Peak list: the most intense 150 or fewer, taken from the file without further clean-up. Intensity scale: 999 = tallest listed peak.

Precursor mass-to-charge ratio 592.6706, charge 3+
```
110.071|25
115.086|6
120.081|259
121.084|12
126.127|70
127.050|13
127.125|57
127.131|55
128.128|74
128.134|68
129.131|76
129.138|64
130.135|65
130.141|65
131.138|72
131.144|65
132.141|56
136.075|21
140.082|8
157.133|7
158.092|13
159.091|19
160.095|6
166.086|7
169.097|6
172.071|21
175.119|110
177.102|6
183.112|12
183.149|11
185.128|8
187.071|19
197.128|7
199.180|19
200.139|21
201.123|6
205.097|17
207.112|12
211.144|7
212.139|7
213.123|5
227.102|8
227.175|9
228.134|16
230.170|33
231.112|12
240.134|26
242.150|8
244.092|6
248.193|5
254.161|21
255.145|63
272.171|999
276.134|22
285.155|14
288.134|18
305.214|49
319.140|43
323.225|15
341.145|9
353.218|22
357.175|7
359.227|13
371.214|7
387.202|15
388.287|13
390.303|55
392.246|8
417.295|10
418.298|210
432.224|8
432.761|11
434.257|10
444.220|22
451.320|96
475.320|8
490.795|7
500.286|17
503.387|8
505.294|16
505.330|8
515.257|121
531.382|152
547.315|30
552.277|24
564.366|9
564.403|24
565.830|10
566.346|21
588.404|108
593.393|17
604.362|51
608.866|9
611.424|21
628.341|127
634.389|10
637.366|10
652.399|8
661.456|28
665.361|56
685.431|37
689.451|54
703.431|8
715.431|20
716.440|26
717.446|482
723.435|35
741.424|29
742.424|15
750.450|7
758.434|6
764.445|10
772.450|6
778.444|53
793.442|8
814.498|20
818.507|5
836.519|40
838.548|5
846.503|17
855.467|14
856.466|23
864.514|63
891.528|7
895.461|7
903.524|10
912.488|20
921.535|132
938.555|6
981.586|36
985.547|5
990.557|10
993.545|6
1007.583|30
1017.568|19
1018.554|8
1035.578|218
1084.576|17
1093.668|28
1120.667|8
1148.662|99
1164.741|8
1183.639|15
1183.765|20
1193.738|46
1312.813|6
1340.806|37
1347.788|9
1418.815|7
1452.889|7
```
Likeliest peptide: (tmtpro)-ILGEFGNLIAGDPR
Match confidence: 99%
Elemental formula: C74[13C]7H131N19[15N]2O23
Mass error: -0.1 ppm
Intensity explained: 77%
Backbone bonds with an ion: 13 of 13
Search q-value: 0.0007
Precursor neutral mass: 1774.990 Da
Peptide ends: one end was not made by the enzyme
Order not fixed by the main ion series: none
Ions assigned:
* 120.081 = imm. F
* 121.084 = imm. F M+1
* 126.127 = reporter ion
* 127.125 = reporter ion
* 127.131 = reporter ion
* 128.128 = reporter ion
* 128.134 = reporter ion
* 129.131 = reporter ion
* 129.138 = reporter ion
* 130.135 = reporter ion
* 130.141 = reporter ion
* 131.138 = reporter ion
* 131.144 = reporter ion
* 132.141 = reporter ion
* 157.133 = int. IA-28
* 158.092 = y1-17
* 172.071 = int. GN
* 175.119 = y1
* 177.102 = int. FG-28
* 185.128 = int. IA
* 187.071 = int. GE
* 199.180 = int. LI-28
* 200.139 = int. NL-28
* 205.097 = int. FG
* 227.175 = int. LI
* 228.134 = int. NL
* 242.150 = int. IAG
* 244.092 = int. AGD
* 254.161 = y2-18
* 255.145 = y2-17
* 272.171 = y2
* 285.155 = int. GNL
* 305.214 = cleaved tag
* 319.140 = int. FGN
* 341.145 = int. AGDP
* 357.175 = int. IAGD
* 371.214 = y7^2
* 387.202 = y3
* 390.303 = a1
* 418.298 = b1
* 432.224 = int. FGNL
* 444.220 = y4
* 503.387 = a2
* 515.257 = y5
* 531.382 = b2
* 588.404 = b3
* 628.341 = y6
* 689.451 = a4
* 717.446 = b4
* 741.424 = y7
* 742.424 = y7 M+1
* 836.519 = a5
* 846.503 = b5-18
* 855.467 = y8
* 864.514 = b5
* 895.461 = y9-17
* 903.524 = b6-18
* 912.488 = y9
* 921.535 = b6
* 1007.583 = a7
* 1017.568 = b7-18
* 1018.554 = b7-17
* 1035.578 = b7
* 1120.667 = a8
* 1148.662 = b8

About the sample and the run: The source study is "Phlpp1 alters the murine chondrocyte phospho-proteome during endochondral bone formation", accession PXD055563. The sample was prepared from Mus musculus. Recorded for this sample: material: chondrocytes; extract: total protein (unenriched); fraction: 03. Protease for the digest: trypsin. The instrument was Orbitrap Fusion Lumos.